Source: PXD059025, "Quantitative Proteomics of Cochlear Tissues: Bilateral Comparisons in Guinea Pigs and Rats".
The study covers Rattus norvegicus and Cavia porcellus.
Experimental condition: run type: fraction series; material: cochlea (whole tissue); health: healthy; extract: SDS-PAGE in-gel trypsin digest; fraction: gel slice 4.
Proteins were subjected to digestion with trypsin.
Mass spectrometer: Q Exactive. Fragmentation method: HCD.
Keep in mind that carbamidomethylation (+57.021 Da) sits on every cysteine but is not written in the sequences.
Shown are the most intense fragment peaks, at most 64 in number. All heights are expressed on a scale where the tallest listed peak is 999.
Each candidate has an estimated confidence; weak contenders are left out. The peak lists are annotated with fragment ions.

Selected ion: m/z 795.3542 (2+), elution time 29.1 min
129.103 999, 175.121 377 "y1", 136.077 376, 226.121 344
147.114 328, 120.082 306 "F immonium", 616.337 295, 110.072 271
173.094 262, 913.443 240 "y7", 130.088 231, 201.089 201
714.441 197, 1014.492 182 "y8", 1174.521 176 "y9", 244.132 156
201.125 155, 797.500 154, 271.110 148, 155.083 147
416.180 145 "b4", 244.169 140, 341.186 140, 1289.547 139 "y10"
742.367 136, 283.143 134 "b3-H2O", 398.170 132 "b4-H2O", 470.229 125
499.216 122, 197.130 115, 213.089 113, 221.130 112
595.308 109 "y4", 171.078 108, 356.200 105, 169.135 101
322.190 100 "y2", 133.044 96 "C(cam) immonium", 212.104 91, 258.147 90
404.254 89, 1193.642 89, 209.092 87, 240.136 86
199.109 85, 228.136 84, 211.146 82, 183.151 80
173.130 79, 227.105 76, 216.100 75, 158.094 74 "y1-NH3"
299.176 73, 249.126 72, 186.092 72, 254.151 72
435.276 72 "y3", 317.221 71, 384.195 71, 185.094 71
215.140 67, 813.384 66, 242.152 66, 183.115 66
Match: GDKDCTGNFCLFR - 99%
PTMs: only the fixed ones
Calculated mass: 1588.6762 Da
Matched intensity: 23%
Bond coverage: 8 of 12
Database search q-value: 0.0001
Precursor neutral mass: 1588.694 Da
Order taken from the database: G1-K3, G7-F9